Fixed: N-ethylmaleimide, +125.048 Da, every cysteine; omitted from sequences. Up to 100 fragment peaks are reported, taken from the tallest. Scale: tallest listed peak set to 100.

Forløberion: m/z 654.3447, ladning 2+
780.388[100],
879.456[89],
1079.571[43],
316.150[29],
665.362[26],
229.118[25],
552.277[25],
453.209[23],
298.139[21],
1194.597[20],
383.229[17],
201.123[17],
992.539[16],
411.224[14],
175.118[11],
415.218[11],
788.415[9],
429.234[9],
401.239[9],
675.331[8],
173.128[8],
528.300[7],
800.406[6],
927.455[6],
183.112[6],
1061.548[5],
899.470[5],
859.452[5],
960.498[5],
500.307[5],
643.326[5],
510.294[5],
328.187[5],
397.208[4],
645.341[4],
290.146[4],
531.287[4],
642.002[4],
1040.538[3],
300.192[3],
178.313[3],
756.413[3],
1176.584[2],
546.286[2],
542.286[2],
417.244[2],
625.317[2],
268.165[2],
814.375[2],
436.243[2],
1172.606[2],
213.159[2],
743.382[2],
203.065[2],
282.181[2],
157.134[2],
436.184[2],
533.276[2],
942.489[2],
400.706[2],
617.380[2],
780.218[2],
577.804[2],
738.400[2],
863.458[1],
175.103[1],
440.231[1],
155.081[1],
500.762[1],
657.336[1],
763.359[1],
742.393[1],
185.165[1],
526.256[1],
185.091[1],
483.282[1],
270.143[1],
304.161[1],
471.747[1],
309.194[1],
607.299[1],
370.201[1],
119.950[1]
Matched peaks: 175.12 y1 +R | 290.15 y2 +D | 453.21 y3 +Y | 552.28 y4 +V | 665.36 y5 +L | 780.39 y6 +D | 879.46 y7 +V | 440.23 y7++ | 992.54 y8 +L | 1079.57 y9 +S | 1194.60 y10 +D | 229.12 b2 +LD | 316.15 b3 +S | 429.23 b4 +L | 528.30 b5 +V | 643.33 b6 +D | 756.41 b7 +L | 436.18 y3-NH3 | 763.36 y6-NH3 | 531.29 y9-H2O++ | 1176.58 y10-H2O | 298.14 b3-H2O | 411.22 b4-H2O | 510.29 b5-H2O | 625.32 b6-H2O | 738.40 b7-H2O | 201.12 a2 | 401.24 a4 | 500.31 a5 | 645.34 p-H2O++ | 185.17 internal LV-CO | 203.07 internal DS | 213.16 internal LV | 282.18 internal SLV-H2O | 300.19 internal SLV | 328.19 internal LVD | 415.22 internal DSLV
Match: LDSLVDLVYDR
Reliability: 99%
Chemical formula: C58H94N14O20
Calculated mass: 1306.6769 Da
Error: -1.6 ppm
Matched intensity: 79%
Bonds covered: 10 of 10
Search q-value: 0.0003

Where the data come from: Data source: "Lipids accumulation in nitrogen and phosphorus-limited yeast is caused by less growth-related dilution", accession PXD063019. Species listed for the study: Yarrowia lipolytica and Rhodotorula toruloides. Sample conditions: strain: IFO0880; material: cells; method: label-free data-dependent acquisition, Orbitrap Fusion Lumos. The protease here was trypsin. Fragmentation method: HCD.